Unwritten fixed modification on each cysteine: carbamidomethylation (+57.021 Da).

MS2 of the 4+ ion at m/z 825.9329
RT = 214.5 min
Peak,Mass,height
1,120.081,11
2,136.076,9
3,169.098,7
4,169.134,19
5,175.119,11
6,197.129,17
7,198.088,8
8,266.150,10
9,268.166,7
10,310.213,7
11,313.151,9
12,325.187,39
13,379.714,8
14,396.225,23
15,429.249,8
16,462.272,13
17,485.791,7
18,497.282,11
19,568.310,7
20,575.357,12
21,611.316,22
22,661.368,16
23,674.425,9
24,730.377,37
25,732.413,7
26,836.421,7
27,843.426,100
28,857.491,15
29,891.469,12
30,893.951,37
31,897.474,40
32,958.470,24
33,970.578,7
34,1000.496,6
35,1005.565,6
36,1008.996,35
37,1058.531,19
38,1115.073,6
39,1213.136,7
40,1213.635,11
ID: (carb)-TAPVQAPPAPVIVTETPEPAMTSGVYRPPGAR - high, 90%
Precursor mass error: +1.6 ppm
Bond coverage: 12 of 31
Species: Homo sapiens
Order not fixed by the main ion series: T1-P3, V4-A6, P7-A9, P10-V11, P17-E18, P19-R27, P28-A31
Fragment assignments: Y immonium = 136.076, internal-AP = 169.098, internal-PV-CO = 169.134, y1 = 175.119, internal-PV = 197.129, b2-H2O = 198.088, internal-APP = 266.150, internal-APV = 268.166, internal-PVI = 310.213, b3 = 313.151, internal-PVQ = 325.187, internal-APVQ = 396.225, internal-PPAPV = 462.272, y5 = 497.282, internal-PPAPVI = 575.357, b6 = 611.316, y14++ = 730.377, y16++ = 843.426, y17++ = 893.951, y26+++ = 897.474, y18++ = 958.470, y19++ = 1008.996, y20++ = 1058.531, y21++ = 1115.073, y23++ = 1213.136, y23++ iso1 = 1213.635

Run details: Sample species: Homo sapiens. The sample: material: cell line; strain: SNU119. Digestion was done with trypsin. The data were collected using HCD fragmentation.